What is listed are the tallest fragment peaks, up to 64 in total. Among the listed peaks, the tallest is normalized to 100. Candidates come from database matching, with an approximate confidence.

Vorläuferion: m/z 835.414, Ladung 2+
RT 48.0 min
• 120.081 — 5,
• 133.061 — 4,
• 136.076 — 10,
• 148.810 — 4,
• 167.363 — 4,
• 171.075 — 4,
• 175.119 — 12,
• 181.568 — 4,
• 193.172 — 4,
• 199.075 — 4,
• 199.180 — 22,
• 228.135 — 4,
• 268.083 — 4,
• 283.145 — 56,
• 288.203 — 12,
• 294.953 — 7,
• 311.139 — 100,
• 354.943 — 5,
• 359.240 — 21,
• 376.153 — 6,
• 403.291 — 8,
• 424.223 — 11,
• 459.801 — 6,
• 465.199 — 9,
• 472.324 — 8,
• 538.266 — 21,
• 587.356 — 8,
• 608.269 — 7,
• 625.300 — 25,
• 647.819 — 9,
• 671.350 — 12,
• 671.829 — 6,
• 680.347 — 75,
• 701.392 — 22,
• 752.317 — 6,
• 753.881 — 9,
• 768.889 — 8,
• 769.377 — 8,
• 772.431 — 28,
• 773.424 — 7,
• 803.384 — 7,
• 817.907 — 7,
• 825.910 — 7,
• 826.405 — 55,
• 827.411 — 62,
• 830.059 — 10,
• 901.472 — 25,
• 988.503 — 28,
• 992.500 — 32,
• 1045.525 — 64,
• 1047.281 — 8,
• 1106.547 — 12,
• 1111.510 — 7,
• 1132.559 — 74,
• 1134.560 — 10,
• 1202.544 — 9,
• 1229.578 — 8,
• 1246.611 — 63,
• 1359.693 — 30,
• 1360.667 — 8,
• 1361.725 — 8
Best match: YFLNSGSEANDLALR
Probability correct: 99%
Modifications: none
Elemental formula: C73H112N20O25
Theoretical neutral mass: 1668.8107 Da
Explained intensity: 70%
Taxon: Homo sapiens
Residues whose order the peaks leave open: none
Annotation: {"311.14": "b2+", "680.35": "y13++", "1132.56": "y11+", "1045.53": "y10+", "1246.61": "y12+", "283.15": "a2+", "826.41": "parent-H2O++", "1359.69": "y13+", "988.50": "y9+", "772.43": "y7+", "901.47": "y8+", "625.30": "b5+", "701.39": "y6+", "538.27": "b4+", "359.24": "y3+", "175.12": "y1+", "288.20": "y2+", "424.22": "b3+", "136.08": "imm Y", "753.88": "y14++", "1229.58": "y12-NH3+", "472.32": "y4+", "587.36": "y5+", "608.27": "b5-NH3+", "671.83": "y13-NH3++", "120.08": "imm F", "228.14": "int LN"}

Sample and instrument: Material from Homo sapiens was analysed. Fragment ions were generated by HCD.